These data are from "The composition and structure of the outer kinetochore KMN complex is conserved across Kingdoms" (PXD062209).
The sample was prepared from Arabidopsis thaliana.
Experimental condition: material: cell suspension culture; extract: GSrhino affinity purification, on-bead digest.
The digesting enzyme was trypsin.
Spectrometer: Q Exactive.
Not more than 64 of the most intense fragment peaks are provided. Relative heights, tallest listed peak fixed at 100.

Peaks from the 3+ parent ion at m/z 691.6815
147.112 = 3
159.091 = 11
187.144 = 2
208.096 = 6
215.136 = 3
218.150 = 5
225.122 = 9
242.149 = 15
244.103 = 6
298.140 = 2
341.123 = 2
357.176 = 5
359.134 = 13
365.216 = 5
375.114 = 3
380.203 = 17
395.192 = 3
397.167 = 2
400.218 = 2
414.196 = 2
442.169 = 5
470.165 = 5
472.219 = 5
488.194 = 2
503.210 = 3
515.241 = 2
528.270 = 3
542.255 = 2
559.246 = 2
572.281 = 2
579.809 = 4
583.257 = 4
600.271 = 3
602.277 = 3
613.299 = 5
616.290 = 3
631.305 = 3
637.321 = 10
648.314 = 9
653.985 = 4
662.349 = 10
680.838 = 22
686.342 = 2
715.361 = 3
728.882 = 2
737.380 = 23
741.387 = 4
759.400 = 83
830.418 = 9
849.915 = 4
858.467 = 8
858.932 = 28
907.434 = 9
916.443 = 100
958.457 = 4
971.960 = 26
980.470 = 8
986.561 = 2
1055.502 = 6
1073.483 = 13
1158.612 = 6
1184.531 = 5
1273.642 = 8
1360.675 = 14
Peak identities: 147.112 y1; 218.150 y2; 365.216 y3; 662.349 y6; 759.400 y7; 380.203 y7 2+; 858.467 y8; 986.561 y9; 1158.612 y11; 579.809 y11 2+; 1273.642 y12; 637.321 y12 2+; 1360.675 y13; 680.838 y13 2+; 737.380 y14 2+; 830.418 y15 2+; 858.932 y16 2+; 916.443 y17 2+; 980.470 y18 2+; 653.985 y18 3+; 242.149 b2; 357.176 b3; 414.196 b4; 600.271 b5; 741.387 y7-H2O; 907.434 y17-H2O 2+; 971.960 y18-NH3 2+; 225.122 b2-NH3; 397.167 b4-NH3; 572.281 a5; 298.140 int PAE; 359.134 int DGW; 375.114 int SN[Deamidated]GD; 395.192 int PPAE; 400.218 int GDKV; 472.219 int DGWL; 542.255 int PPAEF; 613.299 int PPAEFA; 159.091 imm W
Ranking:
1. LQDGWLSN[Deamidated]GDKVPPAEFAK [very high]
PTMs: deamidation on N8
Formula: C94H141N23O30
Theoretical neutral mass: 2072.0215 Da
Error: +0.6 ppm
Bond coverage: 15 of 18
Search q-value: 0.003
From protein: Peptidyl-prolyl cis-trans isomerase (At1g26550, A0A178WE75)